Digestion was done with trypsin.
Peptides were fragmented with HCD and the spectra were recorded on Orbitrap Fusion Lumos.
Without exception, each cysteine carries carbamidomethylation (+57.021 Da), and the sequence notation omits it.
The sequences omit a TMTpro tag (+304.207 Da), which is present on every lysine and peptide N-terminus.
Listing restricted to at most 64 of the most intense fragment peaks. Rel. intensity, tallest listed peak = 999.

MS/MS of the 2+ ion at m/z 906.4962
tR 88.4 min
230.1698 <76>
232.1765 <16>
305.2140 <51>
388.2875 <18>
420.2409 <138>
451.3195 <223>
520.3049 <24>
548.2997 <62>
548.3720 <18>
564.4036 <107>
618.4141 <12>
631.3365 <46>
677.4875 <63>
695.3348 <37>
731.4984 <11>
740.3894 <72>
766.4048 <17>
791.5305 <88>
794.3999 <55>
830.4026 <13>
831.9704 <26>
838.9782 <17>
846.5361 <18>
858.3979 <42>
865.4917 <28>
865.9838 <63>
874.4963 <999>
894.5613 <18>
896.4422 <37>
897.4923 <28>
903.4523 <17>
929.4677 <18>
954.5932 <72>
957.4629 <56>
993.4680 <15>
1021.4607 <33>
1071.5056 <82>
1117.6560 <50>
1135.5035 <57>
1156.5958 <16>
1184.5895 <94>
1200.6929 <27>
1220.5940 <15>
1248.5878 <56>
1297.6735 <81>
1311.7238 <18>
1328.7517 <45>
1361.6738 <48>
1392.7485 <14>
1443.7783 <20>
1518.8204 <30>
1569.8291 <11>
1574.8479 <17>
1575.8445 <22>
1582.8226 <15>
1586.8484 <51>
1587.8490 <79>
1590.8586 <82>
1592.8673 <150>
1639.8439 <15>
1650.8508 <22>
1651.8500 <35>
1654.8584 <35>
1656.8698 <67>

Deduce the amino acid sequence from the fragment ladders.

Charge 2+ and m/z 906.4962 put the neutral mass of the precursor at 1810.978 Da.

y series, C-terminal end first, starting from the mass of water plus a proton (19.018):
y1 451.3195: +432.3017 = K(+304.21)
y2 564.4036: +113.0841 = L/I
y3 677.4875: +113.0839 = L/I
y4 791.5305: +114.0430 = N
y5 954.5932: +163.0627 = Y
y6 1117.6560: +163.0628 = Y
y8 1392.7485: +275.0925 = a mass that would fit M(+15.99) + Q
Remainder from the last y ion to MH+: 419.24 = D with the terminal +304.21

For the b series, read from the N-terminus and start from a proton (1.007):
b1 420.2409: +419.2336 = D with the terminal +304.21
b2 548.2997: +128.0588 = Q
b3 695.3348: +147.0351 = M(+15.99)
b4 858.3979: +163.0631 = Y
b5 1021.4607: +163.0628 = Y
b6 1135.5035: +114.0428 = N
b7 1248.5878: +113.0843 = L/I
b8 1361.6738: +113.0860 = L/I
The whole peptide (MH+ - H2O) lies 432.30 above the last b ion, matching K(+304.21)

Match: DQM(ox)YYNLLK, calculated mass 1810.978 Da. The masses do not tell L from I, so that choice is not read from the ladders.

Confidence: 0.99
Labelled peaks:
* 451.3195 = y1+
* 564.4036 = y2+
* 677.4875 = y3+
* 791.5305 = y4+
* 954.5932 = y5+
* 1117.6560 = y6+
* 1392.7485 = y8+
* 420.2409 = b1+
* 548.2997 = b2+
* 695.3348 = b3+
* 858.3979 = b4+
* 1021.4607 = b5+
* 1135.5035 = b6+
* 1248.5878 = b7+
* 1361.6738 = b8+
* 1200.6929 = y7-CH4SO+
* 1328.7517 = y8-CH4SO+
* 631.3365 = b3-CH4SO+
* 794.3999 = b4-CH4SO+
* 957.4629 = b5-CH4SO+
* 1071.5056 = b6-CH4SO+
* 1184.5895 = b7-CH4SO+
* 1297.6735 = b8-CH4SO+
* 520.3049 = a2+
* 830.4026 = a4+
* 993.4680 = a5+
* 1220.5940 = a7+
* 874.4963 = parent-CH4SO++
* 897.4923 = parent-H2O++
* 305.2140 = whole tag